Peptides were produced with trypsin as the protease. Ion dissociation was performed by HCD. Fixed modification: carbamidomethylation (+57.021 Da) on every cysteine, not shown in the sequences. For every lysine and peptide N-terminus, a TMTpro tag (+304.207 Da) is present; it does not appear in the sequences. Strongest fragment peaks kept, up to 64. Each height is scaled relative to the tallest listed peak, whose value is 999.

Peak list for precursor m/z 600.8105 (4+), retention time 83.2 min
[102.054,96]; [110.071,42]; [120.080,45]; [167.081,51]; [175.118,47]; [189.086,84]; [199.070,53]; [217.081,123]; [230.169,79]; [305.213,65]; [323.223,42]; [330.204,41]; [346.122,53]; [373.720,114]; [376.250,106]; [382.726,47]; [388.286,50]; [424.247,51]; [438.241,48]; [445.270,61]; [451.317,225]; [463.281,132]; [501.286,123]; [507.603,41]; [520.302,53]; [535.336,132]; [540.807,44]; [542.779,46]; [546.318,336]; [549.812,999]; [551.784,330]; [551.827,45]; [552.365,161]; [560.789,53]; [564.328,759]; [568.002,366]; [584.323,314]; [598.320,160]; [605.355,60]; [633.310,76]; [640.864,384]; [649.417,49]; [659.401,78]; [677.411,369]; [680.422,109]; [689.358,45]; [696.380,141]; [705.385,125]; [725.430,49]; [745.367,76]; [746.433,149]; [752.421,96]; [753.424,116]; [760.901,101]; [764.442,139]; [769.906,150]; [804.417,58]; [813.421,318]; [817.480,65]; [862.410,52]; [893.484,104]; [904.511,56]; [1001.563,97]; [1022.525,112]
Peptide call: ASTLSEELS[Phospho]PPSHQTK
Probability correct: 0.99
Alternatives: n/a
Precursor mass error: -4.2 ppm | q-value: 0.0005 | Measured neutral mass: 2399.213 Da
Matched peaks: y1 451.317, y2 552.365, y3 680.422, y4 817.480, y5 904.511, y6 1001.563, y6²⁺ 501.286, y7²⁺ 549.812, y8²⁺ 633.310, y12²⁺ 862.410, b1 376.250, b2 463.281, b3 564.328, b4 677.411, b5 764.442, b6 893.484, b7 1022.525, y2-NH3 535.336, y7-H2O²⁺ 540.807, y8-H3PO4²⁺ 584.323, y9-H3PO4²⁺ 640.864, y10-H3PO4²⁺ 705.385, y10-H2O²⁺ 745.367, y11-H3PO4²⁺ 769.906, y12-H3PO4²⁺ 813.421, b2-H2O 445.270, b3-H2O 546.318, b4-H2O 659.401, b5-H2O 746.433, a4 649.417, int. ST 189.086, int. SE-H2O 199.070, int. SE 217.081, int. SEE 346.122, Imm-E 102.054, Imm-H 110.071, intact tag 305.213